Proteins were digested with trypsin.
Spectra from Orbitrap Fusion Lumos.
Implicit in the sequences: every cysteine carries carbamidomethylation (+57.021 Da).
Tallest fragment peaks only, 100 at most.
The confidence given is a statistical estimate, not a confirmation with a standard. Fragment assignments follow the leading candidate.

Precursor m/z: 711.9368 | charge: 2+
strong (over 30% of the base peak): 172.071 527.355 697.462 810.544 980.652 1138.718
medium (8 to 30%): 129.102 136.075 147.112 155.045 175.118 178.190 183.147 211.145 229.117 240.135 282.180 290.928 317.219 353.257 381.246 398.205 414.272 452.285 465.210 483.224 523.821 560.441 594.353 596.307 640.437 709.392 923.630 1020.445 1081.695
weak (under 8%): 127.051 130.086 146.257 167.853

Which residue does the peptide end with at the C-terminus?
Lysine, symbol K.

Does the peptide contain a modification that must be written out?
Negative.

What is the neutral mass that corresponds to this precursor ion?
1421.859 Da. Working: subtract the proton mass 1.00728 from the m/z, then multiply by 2.

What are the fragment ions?
y_1 147.112; y_3 317.219; y_5 527.355; y_6 640.437; y_7 697.462; y_8 810.544; y_9 923.630; y_10 980.652; y_11 1081.695; y_12 1138.718; b_2 172.071; y_1-H2O 129.102; y_1-NH3 130.086; b_2-NH3 155.045; b_6-NH3 483.224; b_7-NH3 596.307; b_8-NH3 709.392; internal LP-CO 183.147; internal LP 211.145; internal PLA 282.180; internal LGLP 381.246

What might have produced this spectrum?
#1 GNIGTGLLGLPLAVK [almost certain]

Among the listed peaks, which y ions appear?
y1, y3, y5, y6, y7, y8, y9, y10, y11 and y12.

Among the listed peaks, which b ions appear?
b2.